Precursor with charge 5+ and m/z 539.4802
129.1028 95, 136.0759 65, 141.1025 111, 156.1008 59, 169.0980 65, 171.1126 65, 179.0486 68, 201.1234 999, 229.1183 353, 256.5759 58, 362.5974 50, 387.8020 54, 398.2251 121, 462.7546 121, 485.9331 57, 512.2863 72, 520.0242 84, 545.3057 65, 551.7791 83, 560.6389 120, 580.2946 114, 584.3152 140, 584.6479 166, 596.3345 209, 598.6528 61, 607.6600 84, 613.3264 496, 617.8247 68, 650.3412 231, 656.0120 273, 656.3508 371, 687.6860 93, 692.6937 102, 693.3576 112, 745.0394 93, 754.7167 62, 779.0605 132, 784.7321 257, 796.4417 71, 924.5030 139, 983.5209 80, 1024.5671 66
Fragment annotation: 796.4417 y7, 924.5030 y9 +GA, 462.7546 y9 2+, 512.2863 y10 2+ +V, 596.3345 y12 2+ +PA, 560.6389 y17 3+, 584.3152 y18 3+ +A, 613.3264 y19 3+ +S, 983.5209 y20 2+ +Q, 656.0120 y20 3+, 784.7321 y25 3+, 229.1183 b2 +DL, 201.1234 a2, 141.1025 PA-CO internal, 169.0980 PA internal, 171.1126 IG internal, 584.6479 y18 3+ isotope, 656.3508 y20 3+ isotope
Proposed sequence: DLIGGGSQQSASRSGTPAVGAHRKSPTA (0.90)
Molecular formula: C110H185N39O40; Mass error: +0.2 ppm; Share of listed intensity explained: 66%; From protein: Large ribosomal subunit protein eL18 (LOC113498215, A0A7E5W030); Neutral mass: 2692.365 Da; Stretches of unproven order: D1-L2, G4-Q8, S12-T16, P17-A18, G20-A21, H22-A28

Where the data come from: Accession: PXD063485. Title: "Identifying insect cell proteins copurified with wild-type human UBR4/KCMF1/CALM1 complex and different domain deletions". This one is from Trichoplusia ni. Digestion of the proteins employed Asp-N. Tandem mass spectra were obtained on Orbitrap Exploris 480 by means of HCD fragmentation.